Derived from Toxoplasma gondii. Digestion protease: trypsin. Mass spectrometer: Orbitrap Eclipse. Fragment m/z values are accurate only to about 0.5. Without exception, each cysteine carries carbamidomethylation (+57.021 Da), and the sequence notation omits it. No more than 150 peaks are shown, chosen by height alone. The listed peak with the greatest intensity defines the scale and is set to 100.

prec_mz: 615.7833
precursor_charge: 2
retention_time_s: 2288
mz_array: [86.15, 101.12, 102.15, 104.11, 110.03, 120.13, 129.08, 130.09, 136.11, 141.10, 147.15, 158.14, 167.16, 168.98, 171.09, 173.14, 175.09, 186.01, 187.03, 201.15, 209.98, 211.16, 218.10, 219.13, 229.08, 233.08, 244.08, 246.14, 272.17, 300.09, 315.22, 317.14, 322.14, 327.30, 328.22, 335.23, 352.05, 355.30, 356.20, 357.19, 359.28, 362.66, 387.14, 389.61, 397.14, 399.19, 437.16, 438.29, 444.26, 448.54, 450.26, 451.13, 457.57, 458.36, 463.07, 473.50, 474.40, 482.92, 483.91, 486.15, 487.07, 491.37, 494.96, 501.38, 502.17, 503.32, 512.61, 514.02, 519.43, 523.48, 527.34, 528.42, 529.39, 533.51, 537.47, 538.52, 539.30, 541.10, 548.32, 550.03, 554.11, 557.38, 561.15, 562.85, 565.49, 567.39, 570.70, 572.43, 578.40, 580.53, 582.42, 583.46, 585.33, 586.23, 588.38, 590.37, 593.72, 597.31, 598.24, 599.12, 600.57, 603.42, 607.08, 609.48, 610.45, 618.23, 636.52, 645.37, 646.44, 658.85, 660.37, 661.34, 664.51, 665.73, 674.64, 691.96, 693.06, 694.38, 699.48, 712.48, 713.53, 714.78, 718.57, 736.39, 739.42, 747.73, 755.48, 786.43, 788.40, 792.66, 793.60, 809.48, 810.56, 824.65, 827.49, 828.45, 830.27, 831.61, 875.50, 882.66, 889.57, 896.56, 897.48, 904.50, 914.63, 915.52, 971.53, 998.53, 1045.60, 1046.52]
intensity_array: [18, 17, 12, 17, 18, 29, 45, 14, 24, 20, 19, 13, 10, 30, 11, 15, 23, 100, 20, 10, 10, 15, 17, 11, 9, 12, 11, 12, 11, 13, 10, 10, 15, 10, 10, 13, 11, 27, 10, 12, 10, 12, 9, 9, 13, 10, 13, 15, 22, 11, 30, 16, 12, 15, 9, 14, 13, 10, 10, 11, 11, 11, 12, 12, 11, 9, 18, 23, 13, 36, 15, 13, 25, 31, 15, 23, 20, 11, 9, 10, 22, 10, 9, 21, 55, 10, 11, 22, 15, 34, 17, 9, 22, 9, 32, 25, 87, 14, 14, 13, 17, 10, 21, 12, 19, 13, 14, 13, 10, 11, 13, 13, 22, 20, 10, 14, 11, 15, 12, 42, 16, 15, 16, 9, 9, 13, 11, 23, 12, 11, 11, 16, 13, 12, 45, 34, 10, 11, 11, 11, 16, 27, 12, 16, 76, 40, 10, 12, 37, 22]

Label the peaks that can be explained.
y1+ +K (147.15); y3+ +RF (450.26); y4+ +D (565.49); y5+ +F (712.48); y6+ +D (827.49); y7+ +S (914.63); y8+ +M (1045.60); y8++ (523.48); y9++ +N (580.53); b2+ +AN (186.01); b3+ +M (317.14); y1-H2O+ (129.08); b4-NH3+ (387.14); a2+ (158.14); prec-H2O++ (607.08); imm. M (104.11); imm. F (120.13); y5+ isotope (713.53); y7+ isotope (915.52); y8+ isotope (1046.52)

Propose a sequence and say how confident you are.
ANMSDFDRFK, confident, 99%

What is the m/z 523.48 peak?
The ion y8++ gives the peak at m/z 523.48; it corresponds to the last 8 residues (MSDFDRFK), charge 2+.

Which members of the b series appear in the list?
b2 and b3.

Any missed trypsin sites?
1; cleavage was missed after R8.

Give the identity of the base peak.
At m/z 186.01 the ion is b2+, which denotes the first 2 residues (AN), charge 1+.